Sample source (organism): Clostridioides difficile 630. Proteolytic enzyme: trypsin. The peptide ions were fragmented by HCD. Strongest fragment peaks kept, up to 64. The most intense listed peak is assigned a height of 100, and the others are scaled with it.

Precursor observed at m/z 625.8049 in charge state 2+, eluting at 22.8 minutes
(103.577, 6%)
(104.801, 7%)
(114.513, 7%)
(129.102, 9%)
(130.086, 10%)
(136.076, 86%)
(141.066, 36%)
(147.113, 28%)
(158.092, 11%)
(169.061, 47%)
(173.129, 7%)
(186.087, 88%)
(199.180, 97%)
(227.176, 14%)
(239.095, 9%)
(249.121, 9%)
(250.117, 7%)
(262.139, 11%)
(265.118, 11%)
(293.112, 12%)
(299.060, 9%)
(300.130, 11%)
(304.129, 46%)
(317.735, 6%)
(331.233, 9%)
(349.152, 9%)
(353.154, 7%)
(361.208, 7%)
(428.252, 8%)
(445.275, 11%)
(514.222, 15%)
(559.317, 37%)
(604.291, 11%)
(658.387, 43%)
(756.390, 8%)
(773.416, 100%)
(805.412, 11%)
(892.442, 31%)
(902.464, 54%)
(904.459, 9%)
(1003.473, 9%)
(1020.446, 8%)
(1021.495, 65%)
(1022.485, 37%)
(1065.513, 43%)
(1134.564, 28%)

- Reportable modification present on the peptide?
  None.

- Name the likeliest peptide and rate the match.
  ANYEDVNNALK
How sure: 99%
Alternative assignments: none found

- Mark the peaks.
  129.102 y1-H2O; 130.086 y1-NH3; 136.076 imm Y; 147.113 y1; 158.092 a2; 169.061 b2-NH3; 186.087 b2; 265.118 internal YE-CO; 293.112 internal YE; 300.130 internal NNA; 331.233 y3; 349.152 b3; 428.252 y4-NH3; 445.275 y4; 559.317 y5; 658.387 y6; 756.390 y7-NH3; 773.416 y7; 902.464 y8; 1065.513 y9